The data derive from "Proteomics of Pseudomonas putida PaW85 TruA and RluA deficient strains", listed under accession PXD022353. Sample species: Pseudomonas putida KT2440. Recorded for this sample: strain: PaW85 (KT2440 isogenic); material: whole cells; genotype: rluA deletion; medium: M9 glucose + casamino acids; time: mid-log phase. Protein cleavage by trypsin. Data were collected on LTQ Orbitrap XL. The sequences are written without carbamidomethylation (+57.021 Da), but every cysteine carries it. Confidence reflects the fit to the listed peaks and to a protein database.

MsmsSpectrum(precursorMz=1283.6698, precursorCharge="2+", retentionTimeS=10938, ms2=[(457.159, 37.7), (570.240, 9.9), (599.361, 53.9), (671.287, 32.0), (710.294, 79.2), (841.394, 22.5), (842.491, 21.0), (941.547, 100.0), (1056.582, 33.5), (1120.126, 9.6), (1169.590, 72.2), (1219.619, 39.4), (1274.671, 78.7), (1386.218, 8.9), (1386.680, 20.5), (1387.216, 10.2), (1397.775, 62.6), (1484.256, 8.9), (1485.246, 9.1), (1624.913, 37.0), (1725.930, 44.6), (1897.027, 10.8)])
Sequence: (-17.03)-QTDELTGLTNIEVLDVKDRPAAGK
Confidence: fairly high, 90%
Not ruled out: none
Modified residues: cyclisation to pyroglutamate on the N-terminus
Elemental formula: C110H184N30O40
Theoretical neutral mass: 2565.3286 Da
Share of listed intensity explained: 91%
Observed mass: 2565.325 Da
Ion assignments: b4 at 457.159, b5 at 570.240, y6 at 599.361, b6 at 671.287, b7-H2O at 710.294, b8 at 841.394, y8 at 842.491, y9 at 941.547, y10 at 1056.582, y21(2+) at 1120.126, b11 at 1169.590, y23-NH3(2+) at 1219.619, prec-H2O(2+) at 1274.671, y13 at 1397.775, y15 at 1624.913, y16 at 1725.930